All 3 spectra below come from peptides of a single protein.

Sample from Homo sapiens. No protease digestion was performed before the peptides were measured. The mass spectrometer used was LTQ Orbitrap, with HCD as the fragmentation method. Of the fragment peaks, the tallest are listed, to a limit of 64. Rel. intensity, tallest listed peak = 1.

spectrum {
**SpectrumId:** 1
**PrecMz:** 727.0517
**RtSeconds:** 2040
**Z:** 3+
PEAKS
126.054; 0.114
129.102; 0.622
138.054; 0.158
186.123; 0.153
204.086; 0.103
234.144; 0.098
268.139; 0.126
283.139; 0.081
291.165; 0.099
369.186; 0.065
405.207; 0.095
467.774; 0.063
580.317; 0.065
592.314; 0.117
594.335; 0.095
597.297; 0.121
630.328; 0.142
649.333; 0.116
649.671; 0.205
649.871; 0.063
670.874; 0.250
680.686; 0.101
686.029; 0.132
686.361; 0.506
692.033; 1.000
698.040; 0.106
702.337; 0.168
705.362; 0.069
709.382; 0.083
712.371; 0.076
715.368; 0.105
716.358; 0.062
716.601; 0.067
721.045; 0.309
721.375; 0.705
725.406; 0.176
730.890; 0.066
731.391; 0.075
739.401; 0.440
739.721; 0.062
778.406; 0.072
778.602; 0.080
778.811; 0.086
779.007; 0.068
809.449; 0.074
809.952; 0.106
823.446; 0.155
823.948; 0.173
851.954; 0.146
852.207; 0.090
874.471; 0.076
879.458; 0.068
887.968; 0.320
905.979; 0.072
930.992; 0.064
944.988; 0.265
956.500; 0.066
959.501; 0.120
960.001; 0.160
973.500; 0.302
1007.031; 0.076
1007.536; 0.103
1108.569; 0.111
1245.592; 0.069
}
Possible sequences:
#1 (pyro)-QRTPKIQVYSRHPAENGKS (99%)
Fragment assignments: [(234.144, "y2"), (291.165, "y3"), (405.207, "y4"), (702.337, "y7"), (1245.592, "y11"), (905.979, "y16²⁺"), (956.500, "y17²⁺"), (268.139, "b2"), (369.186, "b3"), (594.335, "b5"), (467.774, "b8²⁺"), (670.874, "b11²⁺"), (739.401, "b12²⁺"), (823.446, "b14²⁺"), (887.968, "b15²⁺"), (944.988, "b16²⁺"), (973.500, "b17²⁺"), (730.890, "b12-NH3²⁺"), (879.458, "b15-NH3²⁺"), (721.045, "precursor-H2O³⁺"), (721.375, "precursor-NH3³⁺"), (597.297, "int(PAENGK)"), (731.391, "b12-NH3²⁺ iso1"), (823.948, "b14²⁺ iso1")]

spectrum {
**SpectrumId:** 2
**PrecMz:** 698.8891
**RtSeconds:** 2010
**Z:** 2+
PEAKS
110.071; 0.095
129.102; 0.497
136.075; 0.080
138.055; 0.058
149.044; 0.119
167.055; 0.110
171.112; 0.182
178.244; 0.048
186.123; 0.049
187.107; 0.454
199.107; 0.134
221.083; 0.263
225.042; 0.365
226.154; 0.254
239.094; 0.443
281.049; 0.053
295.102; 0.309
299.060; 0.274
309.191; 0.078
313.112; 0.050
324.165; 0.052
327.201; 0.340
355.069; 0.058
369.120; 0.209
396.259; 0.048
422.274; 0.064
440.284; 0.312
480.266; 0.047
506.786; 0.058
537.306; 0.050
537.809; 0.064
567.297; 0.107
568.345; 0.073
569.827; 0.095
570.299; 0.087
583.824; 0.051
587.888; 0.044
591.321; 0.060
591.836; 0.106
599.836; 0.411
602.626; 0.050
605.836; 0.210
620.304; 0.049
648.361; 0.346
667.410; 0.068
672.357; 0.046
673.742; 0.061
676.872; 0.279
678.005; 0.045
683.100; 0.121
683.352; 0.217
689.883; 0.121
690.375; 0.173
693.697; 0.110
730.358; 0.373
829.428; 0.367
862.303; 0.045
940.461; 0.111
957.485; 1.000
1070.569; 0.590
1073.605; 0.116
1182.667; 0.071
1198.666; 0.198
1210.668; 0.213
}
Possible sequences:
#1 TPKIQVYSRHPA (99%)
Fragment assignments: [(187.107, "y2"), (324.165, "y3"), (480.266, "y4"), (567.297, "y5"), (730.358, "y6"), (829.428, "y7"), (957.485, "y8"), (1070.569, "y9"), (1198.666, "y10"), (599.836, "y10²⁺"), (648.361, "y11²⁺"), (199.107, "b2"), (327.201, "b3"), (440.284, "b4"), (568.345, "b5"), (667.410, "b6"), (1073.605, "b9"), (537.306, "b9²⁺"), (1210.668, "b10"), (605.836, "b10²⁺"), (940.461, "y8-NH3"), (591.321, "y10-NH3²⁺"), (309.191, "b3-H2O"), (422.274, "b4-H2O"), (171.112, "a2"), (1182.667, "a10"), (689.883, "precursor-H2O²⁺"), (690.375, "precursor-NH3²⁺"), (226.154, "int(PK)"), (110.071, "imm(H)"), (136.075, "imm(Y)"), (537.809, "b9²⁺ iso1")]

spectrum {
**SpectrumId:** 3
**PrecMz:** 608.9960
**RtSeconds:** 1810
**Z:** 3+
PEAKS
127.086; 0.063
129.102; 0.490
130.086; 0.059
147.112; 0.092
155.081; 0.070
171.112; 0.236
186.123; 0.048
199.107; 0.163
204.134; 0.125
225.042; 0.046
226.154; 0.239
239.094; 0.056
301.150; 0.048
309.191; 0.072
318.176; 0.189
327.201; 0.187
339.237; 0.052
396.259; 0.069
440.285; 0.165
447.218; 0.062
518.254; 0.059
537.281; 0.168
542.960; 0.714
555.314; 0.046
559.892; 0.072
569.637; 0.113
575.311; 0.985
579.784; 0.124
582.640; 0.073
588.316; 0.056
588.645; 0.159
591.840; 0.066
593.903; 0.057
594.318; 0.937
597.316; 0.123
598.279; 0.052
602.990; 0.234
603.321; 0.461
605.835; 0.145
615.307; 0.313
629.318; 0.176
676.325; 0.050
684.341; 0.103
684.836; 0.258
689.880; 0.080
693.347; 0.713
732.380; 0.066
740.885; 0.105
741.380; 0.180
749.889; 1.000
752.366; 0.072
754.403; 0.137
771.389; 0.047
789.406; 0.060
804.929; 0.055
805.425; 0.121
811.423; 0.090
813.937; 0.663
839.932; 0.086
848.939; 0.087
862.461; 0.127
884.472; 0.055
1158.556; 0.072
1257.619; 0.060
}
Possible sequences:
#1 TPKIQVYSRHPAENGK (99%)
Fragment assignments: [(147.112, "y1"), (204.134, "y2"), (318.176, "y3"), (447.218, "y4"), (518.254, "y5"), (615.307, "y6"), (752.366, "y7"), (1158.556, "y10"), (579.784, "y10²⁺"), (1257.619, "y11"), (629.318, "y11²⁺"), (693.347, "y12²⁺"), (749.889, "y13²⁺"), (813.937, "y14²⁺"), (542.960, "y14³⁺"), (862.461, "y15²⁺"), (575.311, "y15³⁺"), (199.107, "b2"), (327.201, "b3"), (440.285, "b4"), (605.835, "b10²⁺"), (689.880, "b12²⁺"), (754.403, "b13²⁺"), (811.423, "b14²⁺"), (839.932, "b15²⁺"), (129.102, "y1-H2O"), (130.086, "y1-NH3"), (186.123, "y2-H2O"), (301.150, "y3-NH3"), (598.279, "y6-NH3"), (684.341, "y12-H2O²⁺"), (684.836, "y12-NH3²⁺"), (740.885, "y13-H2O²⁺"), (741.380, "y13-NH3²⁺"), (804.929, "y14-H2O²⁺"), (805.425, "y14-NH3²⁺"), (309.191, "b3-H2O"), (171.112, "a2"), (602.990, "precursor-H2O³⁺"), (603.321, "precursor-NH3³⁺"), (226.154, "int(PK)"), (339.237, "int(PKI)")]

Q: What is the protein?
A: Beta-2-microglobulin (B2M, P61769).

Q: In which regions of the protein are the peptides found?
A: QRTPKIQVYSRHPAENGKS (22-40), TPKIQVYSRHPA (24-35), TPKIQVYSRHPAENGK (24-39).

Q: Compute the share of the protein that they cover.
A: Sequence coverage: 19/119 residues, 16%.